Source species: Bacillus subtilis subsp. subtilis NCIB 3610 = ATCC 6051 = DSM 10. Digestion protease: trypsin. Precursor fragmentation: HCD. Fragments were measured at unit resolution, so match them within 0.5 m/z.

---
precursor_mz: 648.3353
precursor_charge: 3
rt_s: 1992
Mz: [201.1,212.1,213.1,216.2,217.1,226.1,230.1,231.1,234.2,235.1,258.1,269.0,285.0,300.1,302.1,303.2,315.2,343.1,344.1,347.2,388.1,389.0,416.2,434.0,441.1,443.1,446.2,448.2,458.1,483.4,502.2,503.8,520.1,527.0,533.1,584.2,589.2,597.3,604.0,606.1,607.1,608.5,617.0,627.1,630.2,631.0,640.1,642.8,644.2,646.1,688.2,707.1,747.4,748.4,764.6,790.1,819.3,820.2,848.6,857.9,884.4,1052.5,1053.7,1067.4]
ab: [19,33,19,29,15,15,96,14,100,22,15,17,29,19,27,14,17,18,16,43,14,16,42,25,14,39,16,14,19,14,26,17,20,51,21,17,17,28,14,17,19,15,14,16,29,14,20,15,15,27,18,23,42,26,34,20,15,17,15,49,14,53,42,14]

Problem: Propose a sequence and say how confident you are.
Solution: TKWDSDGTPAHTLSVISK (confident)

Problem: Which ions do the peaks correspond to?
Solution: 212.1 b2-H2O; 230.1 b2; 234.2 y2; 347.2 y3; 416.2 b3; 443.1 y8++ or y13+++; 446.2 y4; 527.0 y10++; 533.1 y5 or b15+++; 606.1 y12++; 707.1 y14++; 747.4 y7; 748.4 y7 isotope; 764.6 y15++; 790.1 b7 or b15-H2O++; 857.9 y16++; 884.4 y8; 1052.5 y10

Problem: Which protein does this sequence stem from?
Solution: Thymidylate synthase 1 (thyA1, P0CI79), residues 29 to 46.